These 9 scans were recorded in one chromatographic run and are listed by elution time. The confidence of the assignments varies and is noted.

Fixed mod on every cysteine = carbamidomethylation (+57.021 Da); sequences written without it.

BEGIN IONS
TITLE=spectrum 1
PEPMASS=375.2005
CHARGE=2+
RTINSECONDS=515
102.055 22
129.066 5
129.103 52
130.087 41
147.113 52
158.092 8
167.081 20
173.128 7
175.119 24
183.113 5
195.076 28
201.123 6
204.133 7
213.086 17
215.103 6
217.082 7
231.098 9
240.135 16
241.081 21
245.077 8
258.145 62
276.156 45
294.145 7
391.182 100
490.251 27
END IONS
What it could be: no peptide assigned

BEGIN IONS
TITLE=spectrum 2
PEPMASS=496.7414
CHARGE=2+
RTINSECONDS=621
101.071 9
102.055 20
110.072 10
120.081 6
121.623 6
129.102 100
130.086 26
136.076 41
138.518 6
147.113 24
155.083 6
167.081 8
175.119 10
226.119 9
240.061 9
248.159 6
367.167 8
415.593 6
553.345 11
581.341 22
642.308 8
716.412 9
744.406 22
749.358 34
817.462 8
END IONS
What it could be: no reliable match

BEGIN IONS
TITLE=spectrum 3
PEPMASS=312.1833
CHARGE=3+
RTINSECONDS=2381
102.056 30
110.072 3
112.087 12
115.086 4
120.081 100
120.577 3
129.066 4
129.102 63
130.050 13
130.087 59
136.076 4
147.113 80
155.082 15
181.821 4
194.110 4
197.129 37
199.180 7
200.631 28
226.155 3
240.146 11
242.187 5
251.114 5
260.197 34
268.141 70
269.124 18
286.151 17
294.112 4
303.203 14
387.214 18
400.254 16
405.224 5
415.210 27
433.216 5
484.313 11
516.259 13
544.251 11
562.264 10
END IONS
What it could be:
  ERFELLK	0.90
PTMs: none | Elemental formula: C43H71N11O12 | Error: -0.3 ppm | Residues the ladder does not order: E1-R2
What each peak is:
- y(1), 147.113
- y(2), 260.197
- b(2), 286.151
- b(3), 433.216
- b(4), 562.264
- y(1)-H2O, 129.102
- y(1)-NH3, 130.087
- y(2)-H2O, 242.187
- y(4)-H2O, 484.313
- b(2)-H2O, 268.141
- b(2)-NH3, 269.124
- b(3)-H2O, 415.210
- b(4)-H2O, 544.251
- a(1), 102.056
- a(3), 405.224
- imm. R-NH3, 112.087
- imm. F, 120.081

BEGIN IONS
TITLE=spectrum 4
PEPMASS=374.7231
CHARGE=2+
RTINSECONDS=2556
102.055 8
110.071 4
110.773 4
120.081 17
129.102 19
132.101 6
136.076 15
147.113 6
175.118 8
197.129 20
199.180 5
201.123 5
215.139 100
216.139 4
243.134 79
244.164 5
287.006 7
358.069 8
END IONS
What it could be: unassigned

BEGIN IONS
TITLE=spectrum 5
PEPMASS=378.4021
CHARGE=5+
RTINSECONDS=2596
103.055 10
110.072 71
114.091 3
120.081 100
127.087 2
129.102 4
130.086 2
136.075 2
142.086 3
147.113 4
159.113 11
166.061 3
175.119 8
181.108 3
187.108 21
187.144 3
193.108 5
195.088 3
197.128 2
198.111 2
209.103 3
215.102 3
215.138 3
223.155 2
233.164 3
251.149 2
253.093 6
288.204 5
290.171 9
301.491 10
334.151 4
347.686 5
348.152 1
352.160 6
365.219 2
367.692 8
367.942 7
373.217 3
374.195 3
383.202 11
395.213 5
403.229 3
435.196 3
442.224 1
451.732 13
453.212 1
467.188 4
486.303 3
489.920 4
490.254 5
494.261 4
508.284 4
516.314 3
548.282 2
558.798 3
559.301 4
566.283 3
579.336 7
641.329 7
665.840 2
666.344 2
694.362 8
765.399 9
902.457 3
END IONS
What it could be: no peptide assigned

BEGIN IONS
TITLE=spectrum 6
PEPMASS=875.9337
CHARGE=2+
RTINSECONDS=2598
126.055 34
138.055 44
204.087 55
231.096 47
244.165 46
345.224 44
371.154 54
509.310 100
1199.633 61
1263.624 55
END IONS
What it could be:
  TESAVSQM(ox)QSVIELGR	0.60
  another sequence or form	0.40
What each peak is:
- y(3), 345.224
- y(11), 1263.624
- b(2), 231.096
- y(11)-CH4SO, 1199.633
- b(4)-H2O, 371.154

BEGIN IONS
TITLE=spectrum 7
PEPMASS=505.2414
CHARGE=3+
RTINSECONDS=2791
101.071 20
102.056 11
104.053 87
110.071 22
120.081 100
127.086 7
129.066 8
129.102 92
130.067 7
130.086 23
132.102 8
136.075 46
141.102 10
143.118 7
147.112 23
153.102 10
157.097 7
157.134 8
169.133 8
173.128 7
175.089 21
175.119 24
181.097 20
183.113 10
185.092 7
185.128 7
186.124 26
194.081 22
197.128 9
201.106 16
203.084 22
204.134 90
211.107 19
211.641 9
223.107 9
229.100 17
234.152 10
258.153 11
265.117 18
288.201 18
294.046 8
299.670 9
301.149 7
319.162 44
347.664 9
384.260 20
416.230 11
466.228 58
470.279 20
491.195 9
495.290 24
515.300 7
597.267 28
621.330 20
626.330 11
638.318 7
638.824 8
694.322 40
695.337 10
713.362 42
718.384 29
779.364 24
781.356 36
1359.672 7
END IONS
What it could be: unassigned

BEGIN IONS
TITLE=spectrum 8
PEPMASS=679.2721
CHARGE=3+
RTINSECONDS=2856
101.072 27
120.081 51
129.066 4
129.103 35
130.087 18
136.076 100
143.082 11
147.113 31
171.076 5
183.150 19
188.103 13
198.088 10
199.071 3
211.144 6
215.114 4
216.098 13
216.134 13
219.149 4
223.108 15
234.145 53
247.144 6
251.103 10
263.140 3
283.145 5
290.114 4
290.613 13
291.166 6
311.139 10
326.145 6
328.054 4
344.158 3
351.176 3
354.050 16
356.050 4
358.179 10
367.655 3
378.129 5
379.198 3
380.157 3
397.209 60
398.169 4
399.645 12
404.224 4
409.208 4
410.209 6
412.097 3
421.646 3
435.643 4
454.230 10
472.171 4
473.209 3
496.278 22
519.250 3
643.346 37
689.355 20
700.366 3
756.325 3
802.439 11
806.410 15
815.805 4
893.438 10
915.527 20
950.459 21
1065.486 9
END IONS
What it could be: not identified

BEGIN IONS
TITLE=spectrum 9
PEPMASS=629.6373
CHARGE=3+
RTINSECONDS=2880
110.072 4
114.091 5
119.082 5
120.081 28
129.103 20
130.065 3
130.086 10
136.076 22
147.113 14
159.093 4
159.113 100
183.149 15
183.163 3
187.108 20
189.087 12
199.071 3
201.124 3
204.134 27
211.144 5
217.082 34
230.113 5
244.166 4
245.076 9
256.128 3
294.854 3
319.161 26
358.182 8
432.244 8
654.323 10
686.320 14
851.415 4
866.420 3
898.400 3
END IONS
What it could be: none found

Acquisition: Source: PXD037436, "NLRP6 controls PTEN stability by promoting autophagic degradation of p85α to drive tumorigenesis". The material is from Homo sapiens. Conditions of this sample: treatment: Flag-p85α plasmid transfection; extract: anti-Flag immunoprecipitation, SDS-PAGE in-gel digest. enzyme=trypsin. Instrument used: Q Exactive. Fragmentation used: HCD.